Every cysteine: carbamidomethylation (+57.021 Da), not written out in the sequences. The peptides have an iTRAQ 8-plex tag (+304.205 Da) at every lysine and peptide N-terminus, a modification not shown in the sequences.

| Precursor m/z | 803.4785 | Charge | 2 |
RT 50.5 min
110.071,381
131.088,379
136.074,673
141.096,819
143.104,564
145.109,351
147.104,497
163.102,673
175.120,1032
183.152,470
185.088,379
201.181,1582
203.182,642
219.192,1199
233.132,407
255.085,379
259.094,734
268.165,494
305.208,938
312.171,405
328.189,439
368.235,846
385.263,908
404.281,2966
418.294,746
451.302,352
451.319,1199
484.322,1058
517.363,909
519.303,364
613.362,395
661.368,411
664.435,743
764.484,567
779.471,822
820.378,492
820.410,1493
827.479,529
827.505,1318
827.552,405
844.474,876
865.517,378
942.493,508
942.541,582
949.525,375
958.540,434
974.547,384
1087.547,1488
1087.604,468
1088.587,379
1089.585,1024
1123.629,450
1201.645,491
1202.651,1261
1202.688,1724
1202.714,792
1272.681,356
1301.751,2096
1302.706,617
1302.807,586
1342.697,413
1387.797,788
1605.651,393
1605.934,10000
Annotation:
175.120  y1 +R
385.263  y3 +PL
484.322  y4 +V
613.362  y5 +E
827.505  y7 +LT
942.541  y8 +D
1089.585  y9 +F
1202.688  y10 +L
404.281  b1 +V
517.363  b2 +L
664.435  b3 +F
779.471  b4 +D
368.235  y3-17
Proposed peptide: VLFDLTEVPLR
Conf.: almost certain, 99%
Precursor mass error: -1.2 ppm
Intensity explained: 25%
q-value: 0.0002
Residues whose order the peaks leave open: L5-T6, P9-L10

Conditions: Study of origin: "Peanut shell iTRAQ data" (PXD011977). The sample was prepared from Arachis hypogaea. Sample conditions: run type: fraction series; material: shell; extract: high-pH reversed-phase peptide fraction; itraq channels: mixed treatment conditions. The digest was prepared with trypsin. What were the spectra measured on? TripleTOF 5600.